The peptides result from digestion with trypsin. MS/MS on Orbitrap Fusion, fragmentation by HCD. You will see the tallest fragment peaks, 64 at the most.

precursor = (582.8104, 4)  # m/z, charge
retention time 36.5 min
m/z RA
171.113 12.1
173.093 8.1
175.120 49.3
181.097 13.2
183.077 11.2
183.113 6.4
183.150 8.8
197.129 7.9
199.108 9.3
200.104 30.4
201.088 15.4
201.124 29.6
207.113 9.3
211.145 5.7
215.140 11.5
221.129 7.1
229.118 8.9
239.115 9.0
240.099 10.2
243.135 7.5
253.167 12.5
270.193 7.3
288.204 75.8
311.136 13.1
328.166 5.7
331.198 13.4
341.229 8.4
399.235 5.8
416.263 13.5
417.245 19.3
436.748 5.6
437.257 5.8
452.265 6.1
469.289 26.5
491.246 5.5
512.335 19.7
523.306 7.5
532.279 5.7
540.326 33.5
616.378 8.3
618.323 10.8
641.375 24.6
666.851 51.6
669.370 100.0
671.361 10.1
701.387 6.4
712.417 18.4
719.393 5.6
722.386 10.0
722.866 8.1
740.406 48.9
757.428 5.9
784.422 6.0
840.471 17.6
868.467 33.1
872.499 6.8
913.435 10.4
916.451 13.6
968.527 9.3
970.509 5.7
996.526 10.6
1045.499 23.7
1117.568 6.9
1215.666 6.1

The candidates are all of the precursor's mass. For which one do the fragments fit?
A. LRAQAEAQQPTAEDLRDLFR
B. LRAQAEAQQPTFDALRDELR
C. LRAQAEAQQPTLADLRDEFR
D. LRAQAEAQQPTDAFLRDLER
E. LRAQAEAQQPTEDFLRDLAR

Answer: B
Matching the b and y ions to the spectrum gives 12 for A, 16 for B, 11 for C, 13 for D and 11 for E.

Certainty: almost certain
Fragment annotation: 171.113 (internal-PT-28) | 173.093 (internal-AE-28) | 175.120 (y1) | 181.097 (internal-PT-18) | 183.077 (internal-AE-18) | 199.108 (internal-PT) | 200.104 (internal-AQ) | 201.088 (internal-AE) | 215.140 (internal-EL-28) | 243.135 (internal-EL) | 253.167 (b2-17) | 270.193 (b2) | 288.204 (y2) | 341.229 (b3) | 399.235 (y3-18) | 417.245 (y3) | 436.748 (y7^2) | 452.265 (b4-17) | 469.289 (b4) | 512.335 (a5) | 532.279 (y4) | 540.326 (b5) | 618.323 (y10^2) | 641.375 (a6) | 666.851 (y11^2) | 669.370 (b6) | 712.417 (a7) | 740.406 (b7) | 840.471 (a8) | 868.467 (b8) | 872.499 (y7) | 968.527 (a9) | 996.526 (b9) | 1117.568 (y9-17)